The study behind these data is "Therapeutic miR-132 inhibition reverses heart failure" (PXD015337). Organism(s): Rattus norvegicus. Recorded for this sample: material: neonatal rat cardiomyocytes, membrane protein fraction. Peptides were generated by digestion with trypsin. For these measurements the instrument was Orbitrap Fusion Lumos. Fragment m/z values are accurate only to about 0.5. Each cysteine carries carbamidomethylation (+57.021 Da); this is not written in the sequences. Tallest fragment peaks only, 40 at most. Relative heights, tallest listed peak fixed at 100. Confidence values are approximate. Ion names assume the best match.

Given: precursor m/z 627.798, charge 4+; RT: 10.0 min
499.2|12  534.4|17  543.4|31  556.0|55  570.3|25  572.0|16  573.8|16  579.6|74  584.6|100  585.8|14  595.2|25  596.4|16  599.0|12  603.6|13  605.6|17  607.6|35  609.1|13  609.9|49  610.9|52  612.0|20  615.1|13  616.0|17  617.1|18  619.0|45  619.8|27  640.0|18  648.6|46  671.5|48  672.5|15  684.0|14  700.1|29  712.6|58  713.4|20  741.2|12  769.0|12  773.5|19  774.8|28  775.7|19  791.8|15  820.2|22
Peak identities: 543.4 b12^2+, 572.0 b13^2+, 579.6 y19^3+, 607.6 b14^2+, 648.6 y13^2+, 671.5 b15^2+, 700.1 b16^2+, 712.6 y15^2+, 773.5 b8, 820.2 y18^2+
Call: GETGNKGEPGSAGAQGPPGPSGEEGKR - fairly high, 90%
Mods: none
Explained intensity: 34%
Bonds covered: 7 of 26
Protein's organism: Rattus norvegicus
Measured neutral mass: 2507.163 Da
Order not shown by the fragments: G1-E8, G10-A12, P17-R27